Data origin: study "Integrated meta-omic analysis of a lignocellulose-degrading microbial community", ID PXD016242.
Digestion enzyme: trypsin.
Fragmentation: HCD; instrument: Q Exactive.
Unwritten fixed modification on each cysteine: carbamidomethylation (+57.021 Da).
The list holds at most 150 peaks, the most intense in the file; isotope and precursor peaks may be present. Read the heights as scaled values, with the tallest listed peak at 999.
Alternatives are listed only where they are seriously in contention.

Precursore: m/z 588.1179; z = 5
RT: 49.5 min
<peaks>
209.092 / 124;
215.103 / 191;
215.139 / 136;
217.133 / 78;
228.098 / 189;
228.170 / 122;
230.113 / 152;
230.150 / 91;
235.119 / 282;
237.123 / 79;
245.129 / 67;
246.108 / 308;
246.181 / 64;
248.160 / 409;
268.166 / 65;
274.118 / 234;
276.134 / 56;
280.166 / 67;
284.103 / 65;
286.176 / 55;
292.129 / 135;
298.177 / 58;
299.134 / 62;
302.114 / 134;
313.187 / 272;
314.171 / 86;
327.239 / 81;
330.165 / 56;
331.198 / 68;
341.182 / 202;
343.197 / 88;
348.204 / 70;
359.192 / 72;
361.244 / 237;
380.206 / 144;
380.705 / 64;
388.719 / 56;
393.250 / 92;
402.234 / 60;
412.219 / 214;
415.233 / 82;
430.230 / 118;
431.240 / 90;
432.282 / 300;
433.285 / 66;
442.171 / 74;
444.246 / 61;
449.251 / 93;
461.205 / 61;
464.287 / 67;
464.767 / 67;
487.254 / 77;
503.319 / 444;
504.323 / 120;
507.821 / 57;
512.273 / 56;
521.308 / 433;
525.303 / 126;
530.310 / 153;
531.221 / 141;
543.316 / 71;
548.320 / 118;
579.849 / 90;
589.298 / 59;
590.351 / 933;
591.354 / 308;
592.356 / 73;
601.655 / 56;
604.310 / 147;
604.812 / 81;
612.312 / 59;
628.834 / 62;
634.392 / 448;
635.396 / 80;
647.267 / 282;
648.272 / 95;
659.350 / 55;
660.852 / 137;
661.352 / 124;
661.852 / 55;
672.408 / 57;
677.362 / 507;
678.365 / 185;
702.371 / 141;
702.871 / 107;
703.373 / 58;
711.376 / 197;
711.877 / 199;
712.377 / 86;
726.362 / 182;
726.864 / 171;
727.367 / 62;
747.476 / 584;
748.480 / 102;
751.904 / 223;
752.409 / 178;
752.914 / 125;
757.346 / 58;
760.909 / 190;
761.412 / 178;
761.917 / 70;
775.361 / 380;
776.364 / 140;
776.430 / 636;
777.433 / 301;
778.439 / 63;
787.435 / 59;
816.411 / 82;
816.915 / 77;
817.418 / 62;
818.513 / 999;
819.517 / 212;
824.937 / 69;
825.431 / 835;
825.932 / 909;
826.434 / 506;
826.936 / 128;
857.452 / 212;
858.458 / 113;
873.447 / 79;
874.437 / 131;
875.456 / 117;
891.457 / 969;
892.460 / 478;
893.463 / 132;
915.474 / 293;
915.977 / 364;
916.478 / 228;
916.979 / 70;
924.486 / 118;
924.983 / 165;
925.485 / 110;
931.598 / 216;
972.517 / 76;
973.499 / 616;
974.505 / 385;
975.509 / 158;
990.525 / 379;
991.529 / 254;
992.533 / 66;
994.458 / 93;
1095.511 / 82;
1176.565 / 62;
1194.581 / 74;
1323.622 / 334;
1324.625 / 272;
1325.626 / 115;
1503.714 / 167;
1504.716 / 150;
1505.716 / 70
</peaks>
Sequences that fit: {"VVKPFTDAN(deam)PHITVEPTVVDWSAALTK": 0.95}
Molecular formula: C135H210N32O41
Cleavages seen: 18 of 26
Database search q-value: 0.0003
Protein: Extracellular solute-binding protein family 1 (Cthe_1020, A3DE73)
Position in protein: 70-96
Residues whose order the peaks leave open: V1-K3, P4-T6, A8-N9, P10-H11, P16-T17, T26-K27
Fragment assignments: 891.457 -> y8 | 590.351 -> y6 | 825.932 -> b15++ iso1 | 825.431 -> b15++ | 776.430 -> y7 | 973.499 -> b9 | 677.362 -> PHITVE internal | 826.434 -> b15++ iso2 | 892.460 -> y8 iso1 | 503.319 -> y5 | 248.160 -> y2 | 974.505 -> b9 iso1 | 990.525 -> y9 | 915.977 -> b17-H2O++ iso1 | 591.354 -> y6 iso1 | 777.433 -> y7 iso1 | 432.282 -> y4 | 915.474 -> b17-H2O++ | 235.119 -> PH internal | 647.267 -> PFTDAN(deam) internal | 991.529 -> y9 iso1 | 361.244 -> y3 | 274.118 -> WS internal | 916.478 -> b17-H2O++ iso2 | 751.904 -> b14-H2O++ | 711.877 -> b13++ iso1 | 711.376 -> b13++ | 215.103 -> VD internal | 760.909 -> b14++ | 678.365 -> PHITVE internal iso1 | 752.409 -> b14-H2O++ iso1 | 761.412 -> b14++ iso1 | 924.983 -> b17++ iso1 | 975.509 -> b9 iso2 | 230.113 -> SAA internal | 604.310 -> b11++ | 380.206 -> y7-NH3++ | 702.371 -> b13-H2O++ | 660.852 -> b12++ | 215.139 -> IT internal | 302.114 -> DW internal | 893.463 -> y8 iso2 | 874.437 -> y8-NH3 | 826.936 -> b15++ iso3 | 752.914 -> b14-H2O++ iso2 | 661.352 -> b12++ iso1 | 228.170 -> VK internal | 504.323 -> y5 iso1 | 548.320 -> PHITV internal | 924.486 -> b17++ | 925.485 -> b17++ iso2 | 702.871 -> b13-H2O++ iso1 | 648.272 -> PFTDAN(deam) internal iso1 | 449.251 -> PHIT internal | 230.150 -> y2-H2O | 343.197 -> SAAL internal | 712.377 -> b13++ iso2 | 314.171 -> VVD internal | 604.812 -> b11++ iso1 | 327.239 -> b3 | 873.447 -> y8-H2O | 217.133 -> PF-CO internal | 487.254 -> b9++ | 972.517 -> y9-H2O | 592.356 -> y6 iso2 | 761.917 -> b14++ iso2 | 916.979 -> b17-H2O++ iso3 | 348.204 -> PHI internal | 280.166 -> PTV-H2O internal | 245.129 -> PF internal | 433.285 -> y4 iso1 | 992.533 -> y9 iso2 | 268.166 -> ALT-H2O internal | 380.705 -> y7-NH3++ iso1 | 778.439 -> y7 iso2 | 461.205 -> PFTD internal | 787.435 -> b7 | 703.373 -> b13-H2O++ iso2 | 298.177 -> PTV internal | 672.408 -> b6 | 388.719 -> y7++ | 512.273 -> PTVVD internal | 330.165 -> TVE internal | 286.176 -> ALT internal | 661.852 -> b12++ iso2